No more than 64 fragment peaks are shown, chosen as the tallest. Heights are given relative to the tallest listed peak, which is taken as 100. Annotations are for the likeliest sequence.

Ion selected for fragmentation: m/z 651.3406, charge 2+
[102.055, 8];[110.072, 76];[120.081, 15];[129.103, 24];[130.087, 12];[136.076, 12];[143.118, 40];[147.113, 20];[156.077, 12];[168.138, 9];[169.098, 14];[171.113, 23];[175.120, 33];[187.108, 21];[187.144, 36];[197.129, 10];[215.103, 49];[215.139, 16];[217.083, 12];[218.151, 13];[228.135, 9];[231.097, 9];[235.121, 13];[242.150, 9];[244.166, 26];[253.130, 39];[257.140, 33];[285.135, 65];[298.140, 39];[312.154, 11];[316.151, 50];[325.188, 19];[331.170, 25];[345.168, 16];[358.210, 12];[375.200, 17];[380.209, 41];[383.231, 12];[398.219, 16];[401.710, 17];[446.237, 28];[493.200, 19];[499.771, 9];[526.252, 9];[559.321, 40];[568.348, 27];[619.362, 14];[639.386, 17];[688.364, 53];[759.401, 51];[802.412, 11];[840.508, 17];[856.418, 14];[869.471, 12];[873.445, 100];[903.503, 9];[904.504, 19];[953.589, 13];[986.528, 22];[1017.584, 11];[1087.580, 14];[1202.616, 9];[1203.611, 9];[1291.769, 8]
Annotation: y1 +R (175.120); y3 +AE (375.200); y4 +A (446.237); y5 +L (559.321); y6 +E (688.364); y7 +A (759.401); y7^2 (380.209); y8 +N (873.445); y9 +L (986.528); y10 +T (1087.580); y11 +D (1202.616); b2 +VD (215.103); b3 +T (316.151); y8-NH3 (856.418); b3-H2O (298.140); b5-NH3 (526.252); a2 (187.108); int(TL-CO) (187.144); int(TL-H2O) (197.129); int(TL) (215.139); int(DT) (217.083); int(LN) (228.135); immonium E (102.055); y11+i (1203.611)
Sequence: VDTLNAELAAER
Match probability: 0.99
Chemical formula: C54H92N16O21
Calculated monoisotopic mass: 1300.6623 Da
Precursor error: +3.3 ppm
Explained intensity: 47%
Bonds covered: 10 of 11
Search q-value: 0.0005

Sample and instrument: The sample material stems from Homo sapiens. The digesting enzyme was trypsin. These are HCD spectra acquired on Q Exactive.